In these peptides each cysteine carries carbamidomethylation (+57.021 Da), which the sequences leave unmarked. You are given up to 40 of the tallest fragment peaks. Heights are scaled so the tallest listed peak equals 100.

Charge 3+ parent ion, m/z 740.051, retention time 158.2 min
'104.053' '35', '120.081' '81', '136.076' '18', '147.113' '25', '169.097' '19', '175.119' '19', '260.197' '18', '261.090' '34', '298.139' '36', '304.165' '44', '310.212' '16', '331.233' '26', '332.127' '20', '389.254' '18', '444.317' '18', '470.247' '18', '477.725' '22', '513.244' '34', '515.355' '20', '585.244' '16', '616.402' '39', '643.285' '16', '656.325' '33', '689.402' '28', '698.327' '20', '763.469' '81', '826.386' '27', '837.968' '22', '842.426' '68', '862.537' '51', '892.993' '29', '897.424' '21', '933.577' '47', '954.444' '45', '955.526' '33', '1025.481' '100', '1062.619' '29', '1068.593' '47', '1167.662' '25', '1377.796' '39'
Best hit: SMTGHALGAAGAMEAVFTALAIK
Certainty: very strong, 99%
Formula: C97H160N26O29S2
Calculated monoisotopic mass: 2217.1286 Da
Order not fixed by the main ion series: S1-A6, G8-A9
Ion assignments:
104.053	imm(M)
120.081	imm(F)
147.113	y1
260.197	y2
261.090	internal ME
331.233	y3
332.127	internal AME
444.317	y4
477.725	b11++
513.244	b12++
515.355	y5
585.244	b6
616.402	y6
643.285	b14++
698.327	b7
763.469	y7
826.386	b9
862.537	y8
897.424	b10
933.577	y9
954.444	b11
1025.481	b12
1062.619	y10

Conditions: Sample details: organism: microbial mat metagenome (Epsilon- and Gammaproteobacteria); material: filamentous microbial biofilm; setting: shallow-water marine gas vent, about 3 m depth; extract: total protein, Laemmli buffer and urea, in-gel trypsin digest; method: label-free nanoLC-MS/MS, C18, Q Exactive HF, data-dependent acquisition. For digestion, trypsin was used.